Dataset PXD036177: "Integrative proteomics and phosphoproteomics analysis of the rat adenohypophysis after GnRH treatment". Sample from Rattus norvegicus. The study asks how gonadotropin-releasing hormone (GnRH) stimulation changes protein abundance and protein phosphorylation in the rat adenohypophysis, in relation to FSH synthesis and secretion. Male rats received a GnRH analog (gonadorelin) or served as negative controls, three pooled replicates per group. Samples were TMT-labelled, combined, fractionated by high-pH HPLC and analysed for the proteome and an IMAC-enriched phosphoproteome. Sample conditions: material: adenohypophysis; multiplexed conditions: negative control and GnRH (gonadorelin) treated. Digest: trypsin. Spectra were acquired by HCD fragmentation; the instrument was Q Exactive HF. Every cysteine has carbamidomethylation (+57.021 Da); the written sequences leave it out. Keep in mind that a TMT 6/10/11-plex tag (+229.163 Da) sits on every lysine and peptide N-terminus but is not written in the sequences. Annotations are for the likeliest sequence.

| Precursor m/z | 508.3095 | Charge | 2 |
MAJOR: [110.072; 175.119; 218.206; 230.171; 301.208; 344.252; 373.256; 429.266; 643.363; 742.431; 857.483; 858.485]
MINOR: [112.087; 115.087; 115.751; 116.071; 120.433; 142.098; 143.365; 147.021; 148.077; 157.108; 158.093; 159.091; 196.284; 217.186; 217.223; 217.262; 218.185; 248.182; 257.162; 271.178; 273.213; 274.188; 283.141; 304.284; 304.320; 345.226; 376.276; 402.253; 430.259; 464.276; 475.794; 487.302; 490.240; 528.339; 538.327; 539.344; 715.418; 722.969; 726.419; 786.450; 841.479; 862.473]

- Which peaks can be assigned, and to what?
  175.12 -> y1 | 643.36 -> b5 | 373.26 -> y3 | 230.17 -> cleaved tag | 742.43 -> b6 | 429.27 -> b3 | 301.21 -> b1 | 158.09 -> y1-17 | 273.21 -> a1 | 257.16 -> y2-17 | 715.42 -> y7 | 112.09 -> imm(R-17) | 274.19 -> y2 | 528.34 -> b4 | 157.11 -> y1-18

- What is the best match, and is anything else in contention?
  AGAVDVVR (prob. 0.98)

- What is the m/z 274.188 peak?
  The signal at m/z 274.188 is annotated y2: the last 2 residues (VR), charge 1+.

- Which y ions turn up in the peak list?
  y1, y2, y3 and y7.

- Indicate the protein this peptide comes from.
  Membrane-associated phosphatidylinositol transfer protein 1 (Pitpnm1, Q5U2N3), residues 1044 to 1051 (shared; other genes: 1).

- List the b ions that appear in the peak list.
  b1, b3, b4, b5 and b6.